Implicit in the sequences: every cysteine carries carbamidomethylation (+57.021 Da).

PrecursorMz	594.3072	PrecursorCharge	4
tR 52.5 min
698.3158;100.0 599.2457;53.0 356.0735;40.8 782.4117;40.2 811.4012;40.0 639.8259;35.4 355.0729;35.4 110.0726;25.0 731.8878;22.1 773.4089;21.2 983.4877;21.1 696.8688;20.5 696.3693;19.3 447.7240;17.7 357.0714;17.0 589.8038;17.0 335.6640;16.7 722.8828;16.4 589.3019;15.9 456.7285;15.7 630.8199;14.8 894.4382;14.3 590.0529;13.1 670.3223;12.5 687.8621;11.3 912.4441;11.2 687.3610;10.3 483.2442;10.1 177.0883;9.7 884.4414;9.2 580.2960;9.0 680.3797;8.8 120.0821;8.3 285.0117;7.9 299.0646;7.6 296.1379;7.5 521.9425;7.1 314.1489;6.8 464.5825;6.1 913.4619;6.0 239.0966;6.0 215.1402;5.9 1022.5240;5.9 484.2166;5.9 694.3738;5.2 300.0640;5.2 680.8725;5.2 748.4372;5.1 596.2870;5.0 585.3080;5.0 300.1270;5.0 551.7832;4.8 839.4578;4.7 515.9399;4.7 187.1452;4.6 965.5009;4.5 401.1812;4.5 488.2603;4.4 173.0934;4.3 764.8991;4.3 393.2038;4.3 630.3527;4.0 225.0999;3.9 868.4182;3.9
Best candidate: (-17.03)-QTDRDVITALTHRPWSLSHTG
ID confidence: near certain
Modifications: cyclisation to pyroglutamate on the N-terminus; Molecular formula: C103H160N32O33; Error: +7.2 ppm; Bonds covered: 12 of 20; Taxon: Homo sapiens; Neutral mass: 2373.200 Da; Residues the ladder does not order: Q1-R4, H12-R13, P14-L17, T20-G21
Peaks accounted for: 698.3158 is b6, 599.2457 is b5, 782.4117 is y14 2+, 811.4012 is b7, 639.8259 is y11 2+, 110.0726 is Imm-H, 731.8878 is y13 2+, 773.4089 is y14-H2O 2+, 983.4877 is b9, 696.8688 is y12 2+ isotope, 696.3693 is y12 2+, 447.7240 is b8-H2O 2+, 589.8038 is precursor-H2O 4+, 722.8828 is y13-H2O 2+, 589.3019 is y10 2+, 456.7285 is b8 2+, 630.8199 is y11-H2O 2+, 894.4382 is b8-H2O, 590.0529 is precursor-NH3 4+, 670.3223 is a6, 687.8621 is y12-H2O 2+ isotope, 912.4441 is b8, 687.3610 is y12-H2O 2+, 483.2442 is b9-H2O 2+, 177.0883 is y2, 884.4414 is y8, 580.2960 is y10-H2O 2+, 296.1379 is y3-H2O, 521.9425 is y14 3+, 314.1489 is y3, 464.5825 is y12 3+, 215.1402 is IT internal, 1022.5240 is y9-H2O, 484.2166 is b4, 300.1270 is b5 2+, 187.1452 is IT-CO internal, 401.1812 is y4, 488.2603 is y13 3+, 173.0934 is TA internal, 393.2038 is y10 3+, 225.0999 is SH internal

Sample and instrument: The sample originates from Homo sapiens. The peptide ions were fragmented by HCD.